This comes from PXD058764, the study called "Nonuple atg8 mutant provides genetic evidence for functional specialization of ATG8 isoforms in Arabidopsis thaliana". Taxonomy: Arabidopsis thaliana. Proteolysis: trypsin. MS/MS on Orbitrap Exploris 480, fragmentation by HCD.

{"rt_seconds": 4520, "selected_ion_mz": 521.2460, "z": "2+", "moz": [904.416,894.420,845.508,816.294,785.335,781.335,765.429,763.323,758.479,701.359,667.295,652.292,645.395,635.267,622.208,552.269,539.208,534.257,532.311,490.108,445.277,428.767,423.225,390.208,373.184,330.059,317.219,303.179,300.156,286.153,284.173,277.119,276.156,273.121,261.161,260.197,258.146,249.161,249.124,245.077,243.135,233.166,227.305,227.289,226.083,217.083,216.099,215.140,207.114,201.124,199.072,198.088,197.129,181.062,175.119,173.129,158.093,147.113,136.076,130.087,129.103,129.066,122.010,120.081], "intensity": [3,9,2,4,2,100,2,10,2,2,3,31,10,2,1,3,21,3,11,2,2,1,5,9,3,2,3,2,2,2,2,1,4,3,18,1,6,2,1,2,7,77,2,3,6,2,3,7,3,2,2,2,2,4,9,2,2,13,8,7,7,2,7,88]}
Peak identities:
y(1) +R: 175.119
y(2) +Q: 303.179
y(4) +C[Methylthio]S: 539.208
y(6) +EL: 781.335
y(7) +I: 894.420
b(2) +FI: 261.161
b(3) +E: 390.208
y(1)-17: 158.093
y(2)-17: 286.153
y(3)-17: 373.184
y(5)-17: 635.267
y(6)-18: 763.323
a(2): 233.166
int. SQ-18: 198.088
int. IE-28: 215.140
int. SQ: 216.099
int. IE: 243.135
Imm-F: 120.081
Candidate: FIELC[Methylthio]SQR, probability 0.99
Modifications: methylthio (MMTS) blocking on C5; Formula: C44H72N12O13S2; Mass error: -0.8 ppm; Share of listed intensity explained: 66%; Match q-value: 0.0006; Specificity: one end was not made by the enzyme